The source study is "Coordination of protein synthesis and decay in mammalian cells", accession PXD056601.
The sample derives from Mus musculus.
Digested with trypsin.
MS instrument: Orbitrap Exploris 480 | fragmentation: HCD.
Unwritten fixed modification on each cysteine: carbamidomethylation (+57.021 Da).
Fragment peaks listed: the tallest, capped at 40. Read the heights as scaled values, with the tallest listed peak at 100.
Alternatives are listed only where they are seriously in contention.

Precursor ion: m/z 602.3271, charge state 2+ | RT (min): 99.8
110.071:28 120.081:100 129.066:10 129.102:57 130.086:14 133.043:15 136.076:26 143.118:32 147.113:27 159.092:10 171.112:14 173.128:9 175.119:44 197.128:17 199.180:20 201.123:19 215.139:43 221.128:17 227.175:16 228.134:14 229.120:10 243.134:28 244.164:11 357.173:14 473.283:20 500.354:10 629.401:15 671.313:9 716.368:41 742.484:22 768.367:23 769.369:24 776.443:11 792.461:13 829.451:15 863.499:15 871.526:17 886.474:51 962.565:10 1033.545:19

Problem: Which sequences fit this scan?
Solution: GLFGLNEGQLR
Estimated confidence: very high, 99%

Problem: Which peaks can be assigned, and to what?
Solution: 120.081: immonium F, 143.118: a2, 171.112: b2, 175.119: y1, 473.283: y4, 716.368: y6, 829.451: y7, 886.474: y8, 1033.545: y9
Further peaks fit a co-eluting peptide: SSCELEVLLR [z=2] - 500.354: y4, 629.401: y5, 742.484: y6, 871.526: y7